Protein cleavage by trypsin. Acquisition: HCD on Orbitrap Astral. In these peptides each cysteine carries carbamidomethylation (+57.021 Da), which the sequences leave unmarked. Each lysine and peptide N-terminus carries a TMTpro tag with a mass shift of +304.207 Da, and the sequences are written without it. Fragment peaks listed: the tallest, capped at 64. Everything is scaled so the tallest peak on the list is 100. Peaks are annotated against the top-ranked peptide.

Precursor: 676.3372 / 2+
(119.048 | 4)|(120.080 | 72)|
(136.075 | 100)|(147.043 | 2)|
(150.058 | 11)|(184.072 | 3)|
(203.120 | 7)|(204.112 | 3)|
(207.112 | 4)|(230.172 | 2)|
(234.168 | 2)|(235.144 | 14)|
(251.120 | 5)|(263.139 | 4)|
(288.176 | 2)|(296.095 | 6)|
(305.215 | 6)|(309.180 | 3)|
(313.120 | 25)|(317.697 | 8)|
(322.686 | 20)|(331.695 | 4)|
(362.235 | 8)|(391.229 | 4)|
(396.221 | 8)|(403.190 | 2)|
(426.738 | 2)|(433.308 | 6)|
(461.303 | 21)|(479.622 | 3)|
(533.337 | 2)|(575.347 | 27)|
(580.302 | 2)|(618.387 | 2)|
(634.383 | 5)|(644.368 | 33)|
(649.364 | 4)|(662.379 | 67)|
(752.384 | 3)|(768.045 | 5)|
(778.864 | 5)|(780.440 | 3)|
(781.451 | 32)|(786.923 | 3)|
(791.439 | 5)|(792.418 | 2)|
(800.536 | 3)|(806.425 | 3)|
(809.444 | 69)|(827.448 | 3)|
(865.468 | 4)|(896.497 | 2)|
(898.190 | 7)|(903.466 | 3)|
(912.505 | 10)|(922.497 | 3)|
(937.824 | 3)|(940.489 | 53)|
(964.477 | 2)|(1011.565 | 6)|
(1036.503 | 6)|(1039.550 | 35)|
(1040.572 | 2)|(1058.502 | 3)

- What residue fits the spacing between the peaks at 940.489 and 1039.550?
  Gap of 99.061 observed, consistent with residue mass 99.068 for valine (V).

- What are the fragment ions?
  y1 +M 150.058
y2 +Y 313.120
b1 +G 362.235
b2 +V 461.303
b3 +N 575.347
b4 +S 662.379
b5 +F 809.444
b6 +M 940.489
b7 +V 1039.550
b4-H2O 644.368
b5-H2O 791.439
b5-NH3 792.418
a2 433.308
a4 634.383
a5 781.451
a7 1011.565
int(VY-CO) 235.144
int(VY) 263.139
Imm-F 120.080
Imm-Y 136.075
cleaved tag 305.215

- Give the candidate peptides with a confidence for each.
  GVNSFMVYM - almost certain

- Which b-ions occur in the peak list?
  b1, b2, b3, b4, b5, b6 and b7.

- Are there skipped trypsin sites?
  The peptide contains none.

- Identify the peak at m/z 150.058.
  m/z 150.058 represents y1, namely the last residue (M), charge 1+.